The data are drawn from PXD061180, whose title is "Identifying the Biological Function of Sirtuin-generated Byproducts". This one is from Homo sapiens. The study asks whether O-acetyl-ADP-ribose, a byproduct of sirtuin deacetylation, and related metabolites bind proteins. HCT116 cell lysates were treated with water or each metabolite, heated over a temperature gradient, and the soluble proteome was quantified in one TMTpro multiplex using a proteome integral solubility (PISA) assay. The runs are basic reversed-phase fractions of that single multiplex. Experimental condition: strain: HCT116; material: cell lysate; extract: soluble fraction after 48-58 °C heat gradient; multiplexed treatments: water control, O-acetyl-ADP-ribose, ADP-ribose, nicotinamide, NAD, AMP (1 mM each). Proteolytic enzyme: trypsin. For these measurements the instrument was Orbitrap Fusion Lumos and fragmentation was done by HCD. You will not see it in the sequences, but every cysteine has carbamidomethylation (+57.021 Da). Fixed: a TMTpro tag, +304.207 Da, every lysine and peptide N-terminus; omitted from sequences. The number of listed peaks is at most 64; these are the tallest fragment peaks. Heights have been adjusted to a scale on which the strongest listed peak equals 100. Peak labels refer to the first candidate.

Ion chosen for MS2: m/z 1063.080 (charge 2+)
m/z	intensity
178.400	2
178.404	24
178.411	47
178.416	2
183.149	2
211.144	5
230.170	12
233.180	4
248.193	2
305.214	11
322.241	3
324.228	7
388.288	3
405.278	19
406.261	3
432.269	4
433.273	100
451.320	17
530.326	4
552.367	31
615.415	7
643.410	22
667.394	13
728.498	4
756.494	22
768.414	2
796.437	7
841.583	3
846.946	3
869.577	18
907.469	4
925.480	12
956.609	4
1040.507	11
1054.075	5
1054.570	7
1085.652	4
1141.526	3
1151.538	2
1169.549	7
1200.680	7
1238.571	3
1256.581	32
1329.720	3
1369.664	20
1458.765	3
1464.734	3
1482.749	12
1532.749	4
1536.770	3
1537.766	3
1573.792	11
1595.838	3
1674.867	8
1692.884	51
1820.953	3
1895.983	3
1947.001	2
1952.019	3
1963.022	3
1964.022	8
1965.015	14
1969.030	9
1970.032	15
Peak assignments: 183.149: int(PL-28); 211.144: int(PL); 305.214: whole tag; 324.228: int(PLL); 405.278: a1; 433.273: b1; 451.320: y1; 530.326: b2; 552.367: y2; 615.415: a3; 643.410: b3; 667.394: y3; 728.498: a4; 756.494: b4; 796.437: y4; 841.583: a5; 846.946: y12(2+); 869.577: b5; 907.469: y5-18; 925.480: y5; 956.609: b6; 1040.507: y6; 1054.075: precursor-18(2+); 1054.570: precursor-17(2+); 1085.652: b7; 1151.538: y7-18; 1169.549: y7; 1200.680: b8; 1238.571: y8-18; 1256.581: y8; 1329.720: b9; 1369.664: y9; 1458.765: b10; 1464.734: y10-18; 1482.749: y10; 1573.792: b11; 1595.838: y11; 1692.884: y12
Possible identities: {"QPLLLSEDEEDTK": 0.99}
Modifications: only the fixed ones; Calculated mass: 2124.1447 Da; Cleavages seen: 12 of 12; Measured neutral mass: 2124.145 Da; Order not fixed by the main ion series: none